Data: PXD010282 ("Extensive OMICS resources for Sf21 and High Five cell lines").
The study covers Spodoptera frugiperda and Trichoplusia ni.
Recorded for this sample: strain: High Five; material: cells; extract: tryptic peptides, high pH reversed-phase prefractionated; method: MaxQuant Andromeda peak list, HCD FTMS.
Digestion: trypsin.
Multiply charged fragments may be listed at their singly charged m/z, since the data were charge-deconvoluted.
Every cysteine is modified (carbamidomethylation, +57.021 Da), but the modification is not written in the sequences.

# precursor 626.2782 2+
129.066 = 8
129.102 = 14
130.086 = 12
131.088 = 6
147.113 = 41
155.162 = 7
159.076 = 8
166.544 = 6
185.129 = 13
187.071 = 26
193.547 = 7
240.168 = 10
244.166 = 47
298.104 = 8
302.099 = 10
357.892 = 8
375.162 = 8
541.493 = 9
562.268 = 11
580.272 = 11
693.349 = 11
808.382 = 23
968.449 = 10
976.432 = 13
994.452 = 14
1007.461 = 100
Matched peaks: y1+ +K (147.11), y4+ +SQW(diox) (580.27), y5+ +L (693.35), y6+ +D (808.38), y8+ +GE (994.45), b2+ +AG (129.07), y1-H2O+ (129.10), y1-NH3+ (130.09), y8-H2O+ (976.43), GED internal (302.10)
Candidate: AGEGEDLSQW(diox)K 85%; alternatively other 15%
Modifications: dioxidation on W10; Calculated mass: 1250.5415 Da; Share of listed intensity explained: 36%; Backbone bonds with an ion: 6 of 10; Observed mass: 1250.542 Da; Order not shown by the fragments: A1-G2, G4-E5, S8-W10